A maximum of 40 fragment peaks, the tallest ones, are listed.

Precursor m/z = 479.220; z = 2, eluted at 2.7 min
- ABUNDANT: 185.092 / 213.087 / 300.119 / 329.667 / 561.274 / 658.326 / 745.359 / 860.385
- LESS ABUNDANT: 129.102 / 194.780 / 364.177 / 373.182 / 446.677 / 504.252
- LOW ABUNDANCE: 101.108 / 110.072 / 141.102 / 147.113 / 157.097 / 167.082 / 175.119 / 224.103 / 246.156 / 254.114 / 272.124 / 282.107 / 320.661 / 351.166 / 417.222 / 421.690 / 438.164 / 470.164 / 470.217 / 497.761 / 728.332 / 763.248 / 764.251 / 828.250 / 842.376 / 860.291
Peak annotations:
| m/z | ion |
|---|---|
| 658.326 | y(7) |
| 213.087 | b(2) |
| 745.359 | y(8) |
| 860.385 | y(9) |
| 561.274 | y(6) |
| 185.092 | a(2) |
| 300.119 | b(3) |
| 329.667 | y(7)^2 |
| 504.252 | y(5) |
| 373.182 | y(8)^2 |
| 364.177 | y(8)-H2O^2 |
| 470.217 | prec-H2O^2 |
| 175.119 | y(1) |
| 842.376 | y(9)-H2O |
| 417.222 | y(4) |
| 728.332 | y(8)-NH3 |
| 320.661 | y(7)-H2O^2 |
| 272.124 | a(3) |
| 421.690 | y(9)-H2O^2 |
| 282.107 | b(3)-H2O |
| 246.156 | y(2) |
Suggested sequence: PDSPGSGNAR [0.90]
Elemental formula: C37H60N14O16
Calculated mass: 956.4312 Da
Share of listed intensity explained: 85%
Cleavages seen: 8 of 9
From protein: Fibrinogen alpha chain (FGA, P02671)
Protein positions: 395-404
Organism: Homo sapiens
Precursor neutral mass: 956.425 Da

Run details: Organism of origin: Homo sapiens. Sample conditions: material: blood plasma; clinical group: obesity; extract: undepleted plasma digest. The digest was prepared with trypsin. Method used for fragmentation: HCD.